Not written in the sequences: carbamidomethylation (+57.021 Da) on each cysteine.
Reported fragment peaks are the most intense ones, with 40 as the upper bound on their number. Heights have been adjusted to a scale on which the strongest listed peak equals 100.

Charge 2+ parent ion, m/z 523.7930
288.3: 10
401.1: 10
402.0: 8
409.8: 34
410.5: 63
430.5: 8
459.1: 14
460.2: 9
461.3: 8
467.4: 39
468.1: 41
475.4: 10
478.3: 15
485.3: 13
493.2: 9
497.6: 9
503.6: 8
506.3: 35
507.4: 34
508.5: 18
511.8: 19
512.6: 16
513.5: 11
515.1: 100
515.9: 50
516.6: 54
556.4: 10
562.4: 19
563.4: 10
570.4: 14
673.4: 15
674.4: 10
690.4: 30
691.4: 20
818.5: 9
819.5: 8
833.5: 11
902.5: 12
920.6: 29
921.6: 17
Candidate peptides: {"IDKQTNLSK": "99%"}
Modified residues: none | Chemical formula: C44H79N13O16 | Monoisotopic mass: 1045.5768 Da | Specificity: one end was not made by the enzyme
Fragment ions: y7++ 409.8 | y8++ or b4-H2O 467.4 | b4 485.3 | parent-H2O++ 515.1 | y5 562.4 | y6-NH3 673.4 | y6 690.4 | y7 818.5

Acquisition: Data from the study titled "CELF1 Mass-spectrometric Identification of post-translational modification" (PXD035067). Taxonomy: Homo sapiens. Recorded for this sample: strain: MCF-10A; material: cells, GFP-CELF1 immunoprecipitate gel band; genotype: overexpression of GFP-tagged wild-type CELF1; extract: trypsin digest. Proteins were cut into peptides with trypsin. Precursors were fragmented using CID; instrument: Orbitrap Fusion Lumos. Fragment m/z values are accurate only to about 0.5.